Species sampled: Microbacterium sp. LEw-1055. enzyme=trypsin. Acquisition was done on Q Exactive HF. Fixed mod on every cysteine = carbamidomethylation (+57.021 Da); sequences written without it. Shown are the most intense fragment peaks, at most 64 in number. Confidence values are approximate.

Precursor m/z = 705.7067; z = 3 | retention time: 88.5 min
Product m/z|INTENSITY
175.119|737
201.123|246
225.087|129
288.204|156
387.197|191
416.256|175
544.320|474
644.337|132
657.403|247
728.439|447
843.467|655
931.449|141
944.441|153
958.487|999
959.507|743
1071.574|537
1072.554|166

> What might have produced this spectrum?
{"RTEKEATDLLDDALQQLR": "firm"}

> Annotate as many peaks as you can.
175.119: y1
288.204: y2
416.256: y3
544.320: y4
657.403: y5
728.439: y6
843.467: y7
958.487: y8
1071.574: y9
387.197: b3
644.337: b5
931.449: b8

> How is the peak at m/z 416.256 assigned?
m/z 416.256 is identified as y3, representing the last 3 residues (QLR), charge 1+.

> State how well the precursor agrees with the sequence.
With a calculated m/z of 705.7062, the error comes to +0.7 ppm.